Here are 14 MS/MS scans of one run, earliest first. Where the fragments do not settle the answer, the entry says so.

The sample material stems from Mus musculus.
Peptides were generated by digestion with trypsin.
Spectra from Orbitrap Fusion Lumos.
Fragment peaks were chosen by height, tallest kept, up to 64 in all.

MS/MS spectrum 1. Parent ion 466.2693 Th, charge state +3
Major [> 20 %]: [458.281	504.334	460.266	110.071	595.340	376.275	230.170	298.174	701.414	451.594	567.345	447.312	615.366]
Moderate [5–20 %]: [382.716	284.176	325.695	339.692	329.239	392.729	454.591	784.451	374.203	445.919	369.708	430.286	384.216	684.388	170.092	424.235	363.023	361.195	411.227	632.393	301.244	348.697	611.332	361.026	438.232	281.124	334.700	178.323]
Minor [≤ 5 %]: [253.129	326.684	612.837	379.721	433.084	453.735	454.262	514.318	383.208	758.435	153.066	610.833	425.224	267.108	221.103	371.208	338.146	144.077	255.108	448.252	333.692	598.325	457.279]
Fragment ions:
| m/z | ion |
|---|---|
| 110.07 | imm(H) |
| 230.17 | cleaved tag |
| 255.11 | internal S(-h2o)QG |
| 267.11 | internal EH |
| 298.17 | b3++ |
| 301.24 | a1 |
| 329.24 | b1 |
| 339.69 | b4-H2O++ |
| 348.70 | b4++ |
| 374.20 | b5-H2O++ |
| 376.28 | y1 |
| 383.21 | b5++ |
| 392.73 | y6-H2O++ |
| 430.29 | a2 |
| 438.23 | b6-H2O++ |
| 447.31 | y2 |
| 458.28 | b2 |
| 460.27 | prec-H2O+++ |
| 504.33 | y3 |
| 567.35 | a3 |
| 595.34 | b3 |
| 615.37 | y4-NH3 |
| 632.39 | y4 |
| 684.39 | y5-NH3 |
| 701.41 | y5 |
| 784.45 | y6-H2O |
Rank 1: (tmt)-VEHTS(-h2o)QGAK(tmt)
Confidence: 0.90
Modifications: a TMT 6/10/11-plex tag on the N-terminus, dehydration on S5 and a TMT 6/10/11-plex tag on K9; Stretches of unproven order: none

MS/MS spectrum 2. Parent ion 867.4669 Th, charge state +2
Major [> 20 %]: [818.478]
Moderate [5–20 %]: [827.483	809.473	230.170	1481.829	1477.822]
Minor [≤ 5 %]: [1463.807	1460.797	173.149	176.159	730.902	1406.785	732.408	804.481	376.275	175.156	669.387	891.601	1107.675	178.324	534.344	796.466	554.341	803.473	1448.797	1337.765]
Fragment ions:
| m/z | ion |
|---|---|
| 230.17 | cleaved tag |
| 376.28 | y1 |
| 534.34 | y3 |
| 554.34 | y6++ |
| 669.39 | y8++ |
| 818.48 | prec-H3PO4++ |
| 891.60 | y4 |
| 1107.68 | y6 |
| 1337.77 | y8 |
Rank 1: (tmt)-S(ph)TESEK(tmt)SAK(tmt)
Confidence: 0.75

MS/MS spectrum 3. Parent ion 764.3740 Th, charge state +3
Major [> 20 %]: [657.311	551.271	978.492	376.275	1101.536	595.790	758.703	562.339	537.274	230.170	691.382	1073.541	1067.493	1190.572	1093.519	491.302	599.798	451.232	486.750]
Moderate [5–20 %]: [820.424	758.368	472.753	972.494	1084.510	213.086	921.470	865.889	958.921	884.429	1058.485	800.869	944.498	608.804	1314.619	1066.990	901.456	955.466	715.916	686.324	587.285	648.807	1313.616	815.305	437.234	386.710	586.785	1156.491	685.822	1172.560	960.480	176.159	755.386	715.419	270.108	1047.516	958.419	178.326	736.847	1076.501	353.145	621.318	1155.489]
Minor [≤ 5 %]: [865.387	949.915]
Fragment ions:
| m/z | ion |
|---|---|
| 213.09 | internal PD |
| 230.17 | cleaved tag |
| 270.11 | internal PDG |
| 376.28 | y1 |
| 451.23 | b5++ |
| 486.75 | b6++ |
| 491.30 | y2 |
| 551.27 | b7++ |
| 562.34 | y3 |
| 586.79 | y9-H2O++ |
| 587.29 | y9-H2O++ 13C |
| 595.79 | y9++ |
| 599.80 | b8++ |
| 657.31 | b9++ |
| 685.82 | b10++ |
| 686.32 | b10++ 13C |
| 691.38 | y4 |
| 755.39 | b4-H2O |
| 758.37 | prec-H2O+++ |
| 758.70 | prec-NH3+++ |
| 800.87 | b12++ |
| 820.42 | y5 |
| 865.39 | b13++ |
| 884.43 | b5-NH3 |
| 901.46 | b5 |
| 921.47 | y6 |
| 944.50 | a6 |
| 949.92 | b15-NH3++ |
| 955.47 | b6-NH3 |
| 958.42 | b15++ |
| 958.92 | b15++ 13C |
| 960.48 | y7-H2O |
| 972.49 | b6 |
| 978.49 | y7 |
| 1073.54 | a7 |
| 1076.50 | y8-NH3 |
| 1084.51 | b7-NH3 |
| 1093.52 | y8 |
| 1101.54 | b7 |
| 1172.56 | y9-H2O |
| 1190.57 | y9 |
| 1313.62 | b9 |
| 1314.62 | b9 13C |
Rank 1: (tmt)-Q(deam)REEQAEPDGTEEADK(tmt)
Confidence: 0.55
Competing matches: (tmt)-QREEQ(deam)AEPDGTEEADK(tmt) [0.35]; (tmt)-RQEEQ(deam)AEPDGTEEADK(tmt) [0.05]

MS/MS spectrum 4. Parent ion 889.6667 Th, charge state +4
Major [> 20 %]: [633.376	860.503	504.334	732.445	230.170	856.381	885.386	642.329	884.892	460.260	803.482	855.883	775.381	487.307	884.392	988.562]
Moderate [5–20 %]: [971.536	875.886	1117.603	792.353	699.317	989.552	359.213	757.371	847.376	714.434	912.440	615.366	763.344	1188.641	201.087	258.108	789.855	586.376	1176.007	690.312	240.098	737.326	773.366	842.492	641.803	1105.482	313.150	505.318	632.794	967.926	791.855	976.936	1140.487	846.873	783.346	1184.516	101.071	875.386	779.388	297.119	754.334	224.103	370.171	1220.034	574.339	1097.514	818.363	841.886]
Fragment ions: nothing assigned
Rank 1: unknown

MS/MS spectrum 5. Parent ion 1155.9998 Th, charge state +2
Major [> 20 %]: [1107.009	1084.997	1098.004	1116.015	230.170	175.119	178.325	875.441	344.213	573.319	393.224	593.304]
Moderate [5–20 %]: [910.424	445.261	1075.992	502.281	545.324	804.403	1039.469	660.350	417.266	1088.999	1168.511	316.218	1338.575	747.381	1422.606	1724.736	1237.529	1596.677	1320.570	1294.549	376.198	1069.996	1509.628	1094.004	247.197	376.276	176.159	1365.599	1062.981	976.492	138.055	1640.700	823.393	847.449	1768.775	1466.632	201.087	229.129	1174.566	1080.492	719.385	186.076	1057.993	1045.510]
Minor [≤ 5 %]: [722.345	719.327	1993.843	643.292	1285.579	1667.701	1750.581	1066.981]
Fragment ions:
| m/z | ion |
|---|---|
| 175.12 | y1 |
| 230.17 | cleaved tag |
| 316.22 | a1 |
| 344.21 | b1 |
| 417.27 | a2 |
| 445.26 | b2 |
| 502.28 | b3 |
| 545.32 | a4 |
| 573.32 | b4 |
| 660.35 | b5 |
| 719.39 | a6 |
| 747.38 | b6 |
| 804.40 | b7 |
| 847.45 | a8 |
| 875.44 | b8 |
| 976.49 | b9 |
| 1045.51 | b10-H2O |
Rank 1: (tmt)-NTGASSGATSEESTEAEFC(mmts)R at M+2
Confidence: 0.99
Modifications: a TMT 6/10/11-plex tag on the N-terminus and methylthio (MMTS) blocking on C19; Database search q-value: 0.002; Stretches of unproven order: S10-C19

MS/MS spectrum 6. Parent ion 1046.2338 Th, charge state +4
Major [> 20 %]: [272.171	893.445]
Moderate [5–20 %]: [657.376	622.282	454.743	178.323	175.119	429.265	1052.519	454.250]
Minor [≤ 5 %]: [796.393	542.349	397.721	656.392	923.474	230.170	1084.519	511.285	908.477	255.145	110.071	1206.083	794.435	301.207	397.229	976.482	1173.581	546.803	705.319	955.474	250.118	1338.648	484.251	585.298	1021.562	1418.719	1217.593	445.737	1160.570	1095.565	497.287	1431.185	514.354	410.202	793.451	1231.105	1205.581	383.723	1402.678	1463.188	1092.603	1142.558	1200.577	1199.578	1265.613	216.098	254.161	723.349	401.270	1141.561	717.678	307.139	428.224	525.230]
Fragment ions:
| m/z | ion |
|---|---|
| 110.07 | imm(H) |
| 175.12 | y1 |
| 216.10 | internal SQ |
| 230.17 | cleaved tag |
| 254.16 | y2-H2O |
| 255.15 | y2-NH3 |
| 272.17 | y2 |
| 301.21 | b1 |
| 397.72 | b5++ |
| 401.27 | a2 |
| 410.20 | internal TPPN |
| 428.22 | internal GRVD |
| 429.27 | b2 |
| 445.74 | b6-H2O++ |
| 454.74 | b6++ |
| 484.25 | y4 |
| 511.29 | b7++ |
| 514.35 | a3 |
| 525.23 | internal PNTPD |
| 542.35 | b3 |
| 546.80 | b8++ |
| 585.30 | y5 |
| 622.28 | internal PPNTPD |
| 657.38 | b4 |
| 794.44 | b5 |
| 796.39 | y7 |
| 893.45 | y8 |
| 908.48 | b6 |
| 976.48 | y9-H2O |
| 1021.56 | b7 |
| 1092.60 | b8 |
| 1160.57 | y11-H2O |
| 1217.59 | y12-H2O |
Rank 1: (tmt)-AQIN(deam)HNIAM(ox)QNGRVDGS(ph)NLEGGSQQGPSTPPNTPDPR at M+1
Confidence: 0.60
Competing matches: (tmt)-AQINHN(deam)IAM(ox)QNGRVDGS(ph)NLEGGSQQGPSTPPNTPDPR at M+1 [0.30]

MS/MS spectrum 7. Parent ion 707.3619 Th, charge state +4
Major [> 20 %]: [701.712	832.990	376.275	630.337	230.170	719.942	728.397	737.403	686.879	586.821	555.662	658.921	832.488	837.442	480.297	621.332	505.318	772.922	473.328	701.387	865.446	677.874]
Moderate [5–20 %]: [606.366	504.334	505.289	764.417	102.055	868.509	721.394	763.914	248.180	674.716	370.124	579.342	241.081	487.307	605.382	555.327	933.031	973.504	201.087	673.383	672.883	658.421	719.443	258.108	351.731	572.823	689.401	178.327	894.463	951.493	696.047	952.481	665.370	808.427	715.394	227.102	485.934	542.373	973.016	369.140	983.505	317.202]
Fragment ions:
| m/z | ion |
|---|---|
| 102.06 | imm(E) |
| 201.09 | internal AE |
| 230.17 | cleaved tag |
| 351.73 | b2++ |
| 376.28 | y1 |
| 487.31 | y2-H2O |
| 505.29 | b5++ |
| 505.32 | y2 |
| 586.82 | b6++ |
| 606.37 | y3 |
| 621.33 | b7-H2O++ |
| 630.34 | b7++ |
| 677.87 | b8-H2O++ |
| 686.88 | b8++ |
| 721.39 | y4 |
| 728.40 | b9-H2O++ |
| 737.40 | b9++ |
| 763.91 | b10-H2O++ |
| 764.42 | b10-H2O++ 13C |
| 772.92 | b10++ |
| 808.43 | y5 |
| 837.44 | b11++ |
| 865.45 | y6 |
| 894.46 | b12++ |
| 952.48 | y7 |
Rank 1: (tmt)-K(tmt)DSGYYSLTAENSSGSDTQ(deam)K(tmt)
Confidence: 0.90
Modifications: a TMT 6/10/11-plex tag on the N-terminus, a TMT 6/10/11-plex tag on K1, deamidation on Q19 and a TMT 6/10/11-plex tag on K20; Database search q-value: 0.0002; Stretches of unproven order: K1-D2, S3-Y5

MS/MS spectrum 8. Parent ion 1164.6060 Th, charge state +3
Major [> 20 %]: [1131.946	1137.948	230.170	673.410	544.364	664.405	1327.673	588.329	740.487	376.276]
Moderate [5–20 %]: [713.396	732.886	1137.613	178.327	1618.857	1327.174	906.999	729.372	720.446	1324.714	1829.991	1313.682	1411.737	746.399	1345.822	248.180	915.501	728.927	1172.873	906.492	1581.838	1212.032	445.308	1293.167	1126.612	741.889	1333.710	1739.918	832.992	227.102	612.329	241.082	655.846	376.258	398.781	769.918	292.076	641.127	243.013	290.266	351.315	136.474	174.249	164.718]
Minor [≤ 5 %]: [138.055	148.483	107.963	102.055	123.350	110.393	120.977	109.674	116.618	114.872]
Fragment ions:
| m/z | ion |
|---|---|
| 102.06 | imm(E) |
| 230.17 | cleaved tag |
| 376.28 | y1 |
| 445.31 | a2 |
| 544.36 | y3 |
| 588.33 | b3 |
| 612.33 | b10++ |
| 655.85 | b11++ |
| 664.41 | y11-H3PO4++ |
| 713.40 | y11++ |
| 728.93 | y12-H3PO4++ |
| 729.37 | b5-NH3 |
| 732.89 | b13-H2O++ |
| 740.49 | y5 |
| 741.89 | b13++ |
| 746.40 | b5 |
| 906.49 | y15-H3PO4++ |
| 907.00 | y15-H3PO4++ 13C |
| 1327.17 | b24-H3PO4++ |
| 1327.67 | b24-H3PO4++ 13C |
| 1581.84 | b14 |
Rank 1: (tmt)-RSDSAPPSPVSATVPEEEPPAPRS(ph)PVPAK(tmt) at M+1
Confidence: 0.80
Competing matches: (tmt)-RSDSAPPSPVSAT(ph)VPEEEPPAPRSPVPAK(tmt) at M+1 [0.10]

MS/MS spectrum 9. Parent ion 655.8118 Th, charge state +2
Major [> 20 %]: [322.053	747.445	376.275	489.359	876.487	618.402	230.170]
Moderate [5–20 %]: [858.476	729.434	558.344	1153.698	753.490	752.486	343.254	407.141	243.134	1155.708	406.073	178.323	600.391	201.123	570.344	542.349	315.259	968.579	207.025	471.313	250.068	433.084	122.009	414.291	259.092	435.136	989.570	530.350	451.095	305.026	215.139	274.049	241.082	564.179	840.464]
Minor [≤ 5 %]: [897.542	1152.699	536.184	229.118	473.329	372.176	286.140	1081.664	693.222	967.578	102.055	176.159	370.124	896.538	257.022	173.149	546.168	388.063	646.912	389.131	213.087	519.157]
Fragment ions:
| m/z | ion |
|---|---|
| 102.06 | imm(E) |
| 122.01 | a1 |
| 201.12 | internal DL-CO |
| 207.03 | b2 |
| 215.14 | internal LE-CO |
| 229.12 | internal DL |
| 230.17 | cleaved tag |
| 241.08 | internal EE-H2O |
| 243.13 | internal LE |
| 259.09 | internal EE |
| 286.14 | internal GDL |
| 322.05 | b3 |
| 372.18 | internal LEE |
| 376.28 | y1 |
| 407.14 | a4 |
| 435.14 | b4 |
| 489.36 | y2 |
| 536.18 | a5 |
| 546.17 | b5-H2O |
| 564.18 | b5 |
| 600.39 | y3-H2O |
| 618.40 | y3 |
| 693.22 | b6 |
| 729.43 | y4-H2O |
| 747.45 | y4 |
| 858.48 | y5-H2O |
| 876.49 | y5 |
| 989.57 | y6 |
Rank 1: C(mmts)GDLEEELK(tmt)
Confidence: 0.99
Modifications: methylthio (MMTS) blocking on C1 and a TMT 6/10/11-plex tag on K9; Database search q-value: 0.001; Stretches of unproven order: C1-G2

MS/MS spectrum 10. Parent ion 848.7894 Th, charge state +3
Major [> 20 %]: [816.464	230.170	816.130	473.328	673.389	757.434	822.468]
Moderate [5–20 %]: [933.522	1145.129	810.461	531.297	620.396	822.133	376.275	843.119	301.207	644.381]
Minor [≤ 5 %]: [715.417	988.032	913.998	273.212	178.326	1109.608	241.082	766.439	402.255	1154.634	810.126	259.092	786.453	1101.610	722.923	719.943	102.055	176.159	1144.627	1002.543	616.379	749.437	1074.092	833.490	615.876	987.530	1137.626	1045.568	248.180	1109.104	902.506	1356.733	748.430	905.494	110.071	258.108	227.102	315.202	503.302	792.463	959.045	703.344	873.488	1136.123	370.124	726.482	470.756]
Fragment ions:
| m/z | ion |
|---|---|
| 102.06 | imm(E) |
| 230.17 | cleaved tag |
| 273.21 | a1 |
| 301.21 | b1 |
| 376.28 | y1 |
| 402.26 | b2 |
| 473.33 | y2 |
| 503.30 | a3 |
| 531.30 | b3 |
| 615.88 | b8++ |
| 616.38 | b8++ 13C |
| 620.40 | y3 |
| 644.38 | b4 |
| 673.39 | b9++ |
| 715.42 | b5 |
| 722.92 | b10++ |
| 749.44 | y4 |
| 757.43 | b11-H2O++ |
| 766.44 | b11++ |
| 786.45 | b6 |
| 816.13 | prec-H3PO4+++ |
| 843.12 | prec-NH3+++ |
| 873.49 | b7 |
| 914.00 | b14-H3PO4++ |
| 987.53 | b15-H3PO4++ |
| 988.03 | b15-H3PO4++ 13C |
| 1002.54 | y7-H3PO4 |
| 1101.61 | y8-H3PO4 |
Rank 1: (tmt)-ATEIAASK(tmt)DVSPS(ph)Q(deam)FPK(tmt)
Confidence: 0.90
Modifications: a TMT 6/10/11-plex tag on the N-terminus, a TMT 6/10/11-plex tag on K8, phosphorylation on S13, deamidation on Q14 and a TMT 6/10/11-plex tag on K17; Stretches of unproven order: P12-S13

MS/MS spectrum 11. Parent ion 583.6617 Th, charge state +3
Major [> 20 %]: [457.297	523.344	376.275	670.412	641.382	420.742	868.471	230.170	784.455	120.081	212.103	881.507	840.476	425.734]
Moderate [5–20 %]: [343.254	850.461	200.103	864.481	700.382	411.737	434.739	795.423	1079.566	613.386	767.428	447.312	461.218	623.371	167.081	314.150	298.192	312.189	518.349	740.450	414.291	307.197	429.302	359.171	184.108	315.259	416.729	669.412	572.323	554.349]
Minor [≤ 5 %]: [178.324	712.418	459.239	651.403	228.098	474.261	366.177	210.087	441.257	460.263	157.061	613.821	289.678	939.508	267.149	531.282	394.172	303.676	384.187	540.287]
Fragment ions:
| m/z | ion |
|---|---|
| 120.08 | imm(F) |
| 157.06 | internal S(-h2o)S |
| 184.11 | internal NP-CO |
| 210.09 | internal SAS(-h2o)-H2O |
| 212.10 | internal NP |
| 228.10 | internal SAS(-h2o) |
| 230.17 | cleaved tag |
| 315.26 | a1 |
| 343.25 | b1 |
| 359.17 | internal PNF |
| 376.28 | y1 |
| 429.30 | a2 |
| 441.26 | y5++ |
| 457.30 | b2 |
| 523.34 | y2 |
| 554.35 | b3 |
| 613.39 | a4 |
| 623.37 | b4-H2O |
| 641.38 | b4 |
| 670.41 | y3 |
| 712.42 | b5 |
| 767.43 | y4-NH3 |
| 784.46 | y4 |
| 840.48 | a7 |
| 850.46 | b7-H2O |
| 864.48 | y5-NH3 |
| 868.47 | b7 |
| 881.51 | y5 |
| 1079.57 | b9 |
Rank 1: (tmt)-LNPSAS(-h2o)SPNFFK(tmt)
Confidence: 0.45
Competing matches: (tmt)-LNPSASS(-h2o)PNFFK(tmt) [0.45]

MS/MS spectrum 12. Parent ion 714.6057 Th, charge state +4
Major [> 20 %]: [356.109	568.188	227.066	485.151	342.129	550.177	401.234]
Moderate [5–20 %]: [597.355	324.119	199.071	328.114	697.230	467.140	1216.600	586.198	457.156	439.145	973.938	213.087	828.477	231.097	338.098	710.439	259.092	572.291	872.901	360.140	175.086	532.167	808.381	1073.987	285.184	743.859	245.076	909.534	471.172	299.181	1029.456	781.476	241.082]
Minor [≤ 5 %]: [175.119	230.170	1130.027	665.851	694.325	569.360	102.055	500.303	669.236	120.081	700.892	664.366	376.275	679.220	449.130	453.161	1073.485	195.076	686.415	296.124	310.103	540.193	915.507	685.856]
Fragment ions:
| m/z | ion |
|---|---|
| 102.06 | imm(E) |
| 175.12 | y1 |
| 230.17 | cleaved tag |
| 401.23 | b2 |
| 569.36 | a4 |
| 572.29 | y10++ |
| 597.36 | b4 |
| 694.33 | y12++ |
| 710.44 | b5 |
| 743.86 | y13++ |
| 781.48 | b6 |
| 808.38 | y14++ |
| 872.90 | y15++ |
| 909.53 | b7 |
| 973.94 | y16++ |
| 1029.46 | y17-NH3++ |
| 1073.49 | y18++ |
| 1073.99 | y18++ 13C |
| 1130.03 | y19++ |
Rank 1: (tmt)-GNPVIAQW(ox)EEVEDASEEAPLRDR
Confidence: 0.90
Modifications: a TMT 6/10/11-plex tag on the N-terminus and oxidation on W8; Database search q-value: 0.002; Stretches of unproven order: G1-N2, P3-V4, E12-D13, A14-D22

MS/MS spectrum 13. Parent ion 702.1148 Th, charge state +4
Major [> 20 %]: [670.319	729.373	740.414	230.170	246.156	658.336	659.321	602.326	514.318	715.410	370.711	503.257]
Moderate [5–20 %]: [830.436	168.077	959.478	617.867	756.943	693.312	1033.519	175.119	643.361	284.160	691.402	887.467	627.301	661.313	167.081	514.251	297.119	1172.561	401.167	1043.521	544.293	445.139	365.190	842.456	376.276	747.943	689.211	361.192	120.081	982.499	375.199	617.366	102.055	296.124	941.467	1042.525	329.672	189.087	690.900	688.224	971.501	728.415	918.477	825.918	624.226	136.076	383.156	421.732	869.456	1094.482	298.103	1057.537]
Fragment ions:
| m/z | ion |
|---|---|
| 102.06 | imm(E) |
| 136.08 | imm(Y) |
| 230.17 | cleaved tag |
| 376.28 | y1 |
| 544.29 | b3 |
| 658.34 | b4 |
| 729.37 | b5 |
| 747.94 | b10-H2O++ |
| 756.94 | b10++ |
| 842.46 | b6 |
| 971.50 | b7 |
Rank 1: (tmt)-NAENAIEALK(tmt)EY(ph)EPEMGK(tmt) at M+2
Confidence: 0.90
Modifications: a TMT 6/10/11-plex tag on the N-terminus, a TMT 6/10/11-plex tag on K10, phosphorylation on Y12 and a TMT 6/10/11-plex tag on K18; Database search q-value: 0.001; Stretches of unproven order: N1-E3, A8-K10, E11-G17

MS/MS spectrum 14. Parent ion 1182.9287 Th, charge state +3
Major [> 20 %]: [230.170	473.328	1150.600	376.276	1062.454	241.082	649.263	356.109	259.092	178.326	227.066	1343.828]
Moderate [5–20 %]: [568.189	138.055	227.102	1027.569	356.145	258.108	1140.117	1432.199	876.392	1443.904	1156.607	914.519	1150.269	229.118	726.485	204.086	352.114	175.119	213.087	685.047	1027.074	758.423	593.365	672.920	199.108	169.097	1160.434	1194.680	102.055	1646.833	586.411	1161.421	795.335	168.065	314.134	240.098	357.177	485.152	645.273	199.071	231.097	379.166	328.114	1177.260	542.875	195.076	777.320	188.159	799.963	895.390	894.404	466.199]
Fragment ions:
| m/z | ion |
|---|---|
| 102.06 | imm(E) |
| 230.17 | cleaved tag |
| 314.13 | internal EPS |
| 376.28 | y1 |
| 379.17 | b1 |
| 466.20 | b2 |
| 473.33 | y2 |
| 586.41 | y3 |
| 645.27 | internal PSETTE |
| 649.26 | b4-H3PO4 |
| 777.32 | b6-H3PO4 |
| 876.39 | b7-H3PO4 |
| 1062.45 | b9-H3PO4 |
| 1160.43 | b9 |
| 1343.83 | y8 |
Rank 1: (tmt)-C(mmts)SNS(ph)AGVGEPSETTEVTVVGDK(tmt)LDIPK(tmt) at M+1
Confidence: 0.85
Modifications: a TMT 6/10/11-plex tag on the N-terminus, methylthio (MMTS) blocking on C1, phosphorylation on S4, a TMT 6/10/11-plex tag on K22 and a TMT 6/10/11-plex tag on K27; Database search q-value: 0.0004; Stretches of unproven order: N3-E9, P10-V19, G20-D24